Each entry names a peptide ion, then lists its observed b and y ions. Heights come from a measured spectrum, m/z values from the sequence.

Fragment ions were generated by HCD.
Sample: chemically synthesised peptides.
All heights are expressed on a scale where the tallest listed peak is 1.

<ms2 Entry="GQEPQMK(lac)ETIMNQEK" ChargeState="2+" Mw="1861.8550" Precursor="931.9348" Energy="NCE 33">
<m_z>147.113 186.087 276.155 315.130 404.214 518.257 649.297 762.381 774.873 863.429 992.472 1192.588 1323.628 1451.687 1548.740</m_z>
<intensity>0.42 0.85 0.19 0.20 0.28 0.56 0.87 0.33 1.00 0.66 0.77 0.79 0.74 0.21 0.49</intensity>
<ion>"y(1)" "b(2)" "y(2)" "b(3)" "y(3)" "y(4)" "y(5)" "y(6)" "y(12)++" "y(7)" "y(8)" "y(9)" "y(10)" "y(11)" "y(12)"</ion>
</ms2>

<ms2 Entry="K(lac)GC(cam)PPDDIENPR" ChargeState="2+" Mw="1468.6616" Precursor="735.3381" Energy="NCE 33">
<m_z>175.119 258.145 272.172 386.215 418.175 478.228 515.257 526.754 628.341 635.280 727.308 743.368 858.395 955.448 1052.501 1269.553</m_z>
<intensity>0.10 0.26 0.11 0.08 0.01 0.14 0.05 0.66 0.16 0.03 0.01 0.15 0.10 0.38 1.00 0.06</intensity>
<ion>"y(1)" "b(2)" "y(2)" "y(3)" "b(3)" "y(8)++" "y(4)" "y(9)++" "y(5)" "y(11)++" "b(6)" "y(6)" "y(7)" "y(8)" "y(9)" "y(11)"</ion>
</ms2>

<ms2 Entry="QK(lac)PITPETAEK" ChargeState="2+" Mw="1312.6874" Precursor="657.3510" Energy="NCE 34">
<m_z>147.113 276.155 329.182 337.671 347.193 388.195 426.235 448.240 484.258 493.264 577.283 593.322 640.366 674.336 775.383 888.467 967.509 985.520 1185.636</m_z>
<intensity>0.07 0.04 0.30 0.01 0.06 0.01 0.02 0.14 0.03 0.07 0.02 0.02 0.01 0.65 0.34 0.08 0.06 1.00 0.01</intensity>
<ion>"y(1)" "y(2)" "b(2)" "y(6)++" "y(3)" "y(7)++" "b(3)" "y(4)" "b(8)++" "y(9)++" "y(5)" "y(10)++" "b(5)" "y(6)" "y(7)" "y(8)" "b(8)" "y(9)" "y(10)"</ion>
</ms2>

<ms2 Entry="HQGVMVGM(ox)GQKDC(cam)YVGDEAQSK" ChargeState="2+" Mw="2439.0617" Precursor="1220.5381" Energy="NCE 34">
<m_z>234.145 266.125 323.146 362.203 422.215 433.241 553.255 562.283 652.324 677.310 734.332 833.400 996.463</m_z>
<intensity>0.54 1.00 0.25 0.24 0.58 0.44 0.51 0.57 0.50 0.20 0.77 0.31 0.15</intensity>
<ion>"y(2)" "b(2)" "b(3)" "y(3)" "b(4)" "y(4)" "b(5)" "y(5)" "b(6)" "y(6)" "y(7)" "y(8)" "y(9)"</ion>
</ms2>

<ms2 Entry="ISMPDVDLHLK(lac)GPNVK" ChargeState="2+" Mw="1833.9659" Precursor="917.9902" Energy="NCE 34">
<m_z>147.113 201.123 246.181 360.224 514.298 539.324 646.372 714.414 752.412 827.499 964.557 1192.668 1321.682 1503.817</m_z>
<intensity>0.86 0.90 0.24 0.26 0.85 0.29 0.29 1.00 0.96 0.82 0.47 0.40 0.30 0.76</intensity>
<ion>"y(1)" "b(2)" "y(2)" "y(3)" "y(5)" "y(9)++" "y(11)++" "y(6)" "y(13)++" "y(7)" "y(8)" "y(10)" "b(11)" "y(13)"</ion>
</ms2>

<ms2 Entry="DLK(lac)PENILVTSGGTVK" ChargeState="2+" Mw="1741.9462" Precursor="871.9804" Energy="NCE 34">
<m_z>147.113 229.118 246.181 347.229 404.250 429.234 461.272 548.304 649.352 657.867 748.420 757.925 861.504 974.588 1088.631 1217.674 1314.726</m_z>
<intensity>0.28 0.28 0.04 0.06 0.03 0.59 0.07 0.15 0.40 0.07 0.28 0.05 0.34 0.06 0.18 0.07 1.00</intensity>
<ion>"y(1)" "b(2)" "y(2)" "y(3)" "y(4)" "b(3)" "y(5)" "y(6)" "y(7)" "y(13)++" "y(8)" "y(14)++" "y(9)" "y(10)" "y(11)" "y(12)" "y(13)"</ion>
</ms2>

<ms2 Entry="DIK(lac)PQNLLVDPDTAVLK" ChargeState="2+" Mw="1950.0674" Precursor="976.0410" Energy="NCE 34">
<m_z>147.113 229.118 260.197 359.265 429.234 430.302 531.350 649.372 653.356 743.430 761.927 858.457 957.525 1070.609 1183.693 1297.736 1522.848</m_z>
<intensity>0.17 0.12 0.13 0.09 0.32 0.05 0.19 0.04 0.11 1.00 0.06 0.43 0.34 0.47 0.16 0.25 0.44</intensity>
<ion>"y(1)" "b(2)" "y(2)" "y(3)" "b(3)" "y(4)" "y(5)" "y(12)++" "b(11)++" "y(7)" "y(14)++" "y(8)" "y(9)" "y(10)" "y(11)" "y(12)" "y(14)"</ion>
</ms2>

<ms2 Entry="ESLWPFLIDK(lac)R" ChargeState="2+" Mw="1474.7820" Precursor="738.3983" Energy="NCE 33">
<m_z>175.119 217.082 330.166 375.235 432.253 480.779 490.262 516.245 573.819 603.346 613.298 716.430 863.499 960.551 1146.631 1259.715</m_z>
<intensity>0.03 0.06 0.08 0.25 0.01 0.05 0.04 0.04 0.01 0.06 0.01 0.10 0.09 1.00 0.08 0.01</intensity>
<ion>"y(1)" "b(2)" "b(3)" "y(2)" "y(6)++" "y(7)++" "y(3)" "b(4)" "y(8)++" "y(4)" "b(5)" "y(5)" "y(6)" "y(7)" "y(8)" "y(9)"</ion>
</ms2>

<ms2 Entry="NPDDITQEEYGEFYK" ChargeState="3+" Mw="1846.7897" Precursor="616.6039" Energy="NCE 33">
<m_z>147.113 212.103 310.176 327.130 403.690 442.157 457.245 555.241 586.287 643.309 656.289 784.347 806.372 913.390 935.415 1042.432 1064.457 1192.516</m_z>
<intensity>0.29 0.20 0.52 0.07 0.04 0.70 0.46 0.49 0.12 1.00 0.21 0.14 0.98 0.13 0.39 0.06 0.31 0.03</intensity>
<ion>"y(1)" "b(2)" "y(2)" "b(3)" "y(6)++" "b(4)" "y(3)" "b(5)" "y(4)" "y(5)" "b(6)" "b(7)" "y(6)" "b(8)" "y(7)" "b(9)" "y(8)" "y(9)"</ion>
</ms2>

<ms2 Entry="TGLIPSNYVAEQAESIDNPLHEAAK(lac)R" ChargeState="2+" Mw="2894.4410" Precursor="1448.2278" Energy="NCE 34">
<m_z>159.076 175.119 272.160 375.235 385.245 446.272 517.309 646.352 683.372 783.411 846.436 896.495 945.504 975.979 993.548 1107.591 1222.617 1256.109 1335.702 1422.734 1551.776 1622.813 1750.872 1879.914 1950.952</m_z>
<intensity>0.16 0.21 1.00 0.10 0.06 0.17 0.39 0.33 0.03 0.43 0.07 0.04 0.03 0.03 0.61 0.77 0.30 0.13 0.11 0.29 0.19 0.24 0.11 0.10 0.19</intensity>
<ion>"b(2)" "y(1)" "b(3)" "y(2)" "b(4)" "y(3)" "y(4)" "y(5)" "b(7)" "y(6)" "b(8)" "y(7)" "b(9)" "y(17)++" "y(8)" "y(9)" "y(10)" "y(22)++" "y(11)" "y(12)" "y(13)" "y(14)" "y(15)" "y(16)" "y(17)"</ion>
</ms2>

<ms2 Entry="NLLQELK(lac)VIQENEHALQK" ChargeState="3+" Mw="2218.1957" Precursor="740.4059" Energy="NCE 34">
<m_z>138.089 147.113 228.134 275.171 341.218 388.255 459.293 469.277 548.773 596.352 598.320 605.315 626.369 654.849 711.404 725.394 754.907 811.449 839.437 875.970 911.520 968.480 996.542 1096.538 1209.622 1308.691 1508.807 1621.891 1750.933</m_z>
<intensity>0.05 0.15 0.89 0.15 0.63 0.17 0.26 0.04 0.04 0.29 0.06 0.10 0.03 0.08 0.03 0.08 0.14 0.11 0.29 0.11 0.05 0.39 0.05 0.60 1.00 0.59 0.19 0.05 0.04</intensity>
<ion>"y(2)++" "y(1)" "b(2)" "y(2)" "b(3)" "y(3)" "y(4)" "b(4)" "y(9)++" "y(5)" "b(5)" "y(10)++" "b(10)++" "y(11)++" "b(6)" "y(6)" "y(12)++" "y(13)++" "y(7)" "y(14)++" "b(7)" "y(8)" "y(16)++" "y(9)" "y(10)" "y(11)" "y(12)" "y(13)" "y(14)"</ion>
</ms2>

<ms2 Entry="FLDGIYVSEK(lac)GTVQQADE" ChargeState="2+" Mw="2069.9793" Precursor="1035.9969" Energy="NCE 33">
<m_z>148.060 261.160 263.087 334.124 376.187 433.208 462.183 546.292 590.242 709.356 808.424 1047.495</m_z>
<intensity>0.59 0.30 0.90 0.22 0.51 1.00 0.49 0.28 0.37 0.40 0.22 0.15</intensity>
<ion>"y(1)" "b(2)" "y(2)" "y(3)" "b(3)" "b(4)" "y(4)" "b(5)" "y(5)" "b(6)" "b(7)" "y(9)"</ion>
</ms2>